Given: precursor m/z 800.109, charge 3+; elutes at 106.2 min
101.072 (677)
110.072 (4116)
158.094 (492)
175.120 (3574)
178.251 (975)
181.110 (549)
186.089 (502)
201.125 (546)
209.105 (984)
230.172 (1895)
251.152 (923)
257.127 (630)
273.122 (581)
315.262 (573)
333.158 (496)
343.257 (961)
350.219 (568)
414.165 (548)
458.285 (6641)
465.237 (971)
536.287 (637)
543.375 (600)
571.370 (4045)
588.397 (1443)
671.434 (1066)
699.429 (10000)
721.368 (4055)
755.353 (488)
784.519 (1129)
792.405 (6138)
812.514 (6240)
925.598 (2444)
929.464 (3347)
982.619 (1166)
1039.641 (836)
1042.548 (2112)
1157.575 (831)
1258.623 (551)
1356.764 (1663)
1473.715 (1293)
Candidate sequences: {"[TMT6plex]-LDIQLLGGTTDLHAGQFVDR": 0.99}
PTMs: a TMT 6/10/11-plex tag on the N-terminus | Source protein: N(6)-L-threonylcarbamoyladenine synthase (Dhaf_3503, B8FQ60) | Precursor neutral mass: 2397.305 Da | Stretches of unproven order: G15-Q16, F17-D19
Explained peaks: b4 = 699.429; b2 = 458.285; b5 = 812.514; y7 = 792.405; immonium H = 110.072; y6 = 721.368; b3 = 571.370; y1 = 175.120; y8 = 929.464; b6 = 925.598; y9 = 1042.548; whole tag = 230.172; b11 = 1356.764; y14 = 1473.715; b7 = 982.619; a5 = 784.519; a4 = 671.434; HA internal = 209.105; y8++ = 465.237; b1 = 343.257; LH internal = 251.152; b8 = 1039.641; y10 = 1157.575; immonium Q = 101.072; y4 = 536.287; AGQ internal = 257.127; a3 = 543.375; y2-NH3 = 273.122; a1 = 315.262; y11 = 1258.623; HA-CO internal = 181.110; GQ internal = 186.089; GQF internal = 333.158; y1-NH3 = 158.094

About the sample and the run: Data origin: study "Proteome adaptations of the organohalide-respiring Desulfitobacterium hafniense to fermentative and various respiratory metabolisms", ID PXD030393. Material from Desulfitobacterium hafniense DCB-2 was analysed. Proteins were cut into peptides with trypsin. The mass spectrometer used was Orbitrap Fusion Lumos, with HCD as the fragmentation method.